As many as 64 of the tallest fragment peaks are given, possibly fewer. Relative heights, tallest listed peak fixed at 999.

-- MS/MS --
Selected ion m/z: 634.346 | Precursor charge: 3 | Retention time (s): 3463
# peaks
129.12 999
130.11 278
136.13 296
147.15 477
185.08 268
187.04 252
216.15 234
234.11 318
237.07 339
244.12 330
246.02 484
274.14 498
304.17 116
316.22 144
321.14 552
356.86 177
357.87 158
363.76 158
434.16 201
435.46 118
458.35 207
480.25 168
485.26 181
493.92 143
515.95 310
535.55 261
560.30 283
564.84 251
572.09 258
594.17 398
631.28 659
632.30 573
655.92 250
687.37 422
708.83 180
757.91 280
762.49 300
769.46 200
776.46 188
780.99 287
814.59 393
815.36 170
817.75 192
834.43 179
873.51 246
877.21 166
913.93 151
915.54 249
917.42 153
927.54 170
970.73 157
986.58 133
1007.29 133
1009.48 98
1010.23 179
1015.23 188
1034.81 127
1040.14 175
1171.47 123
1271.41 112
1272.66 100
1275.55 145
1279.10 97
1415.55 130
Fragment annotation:
147.15 y1+ +K
560.30 y5+
631.28 y6+ +A
915.54 y9+ +NAV
458.35 y9++
572.09 y11++ +DI
757.91 y14++ +NEK
814.59 y15++ +I
274.14 b2+ +SW
873.51 b7+
986.58 b8+ +I
493.92 b8++
1171.47 b10+ +NA
129.12 y1-H2O+
246.02 a2+
Call: SWINEKDINAVAGSLRK
Estimated probability: 0.99
Chemical formula: C83H137N25O26; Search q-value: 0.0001; Order not shown by the fragments: S1-W2, N4-K6, N9-A10, G13-R16

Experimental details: Species: Xenopus laevis. Conditions of this sample: material: egg extract; extract: biotinylated H3.3 N-terminal tail peptide pull-down, streptavidin beads. The protease used was trypsin. Spectra were recorded on Orbitrap Fusion using HCD fragmentation. Fragment tolerance: 0.5 m/z.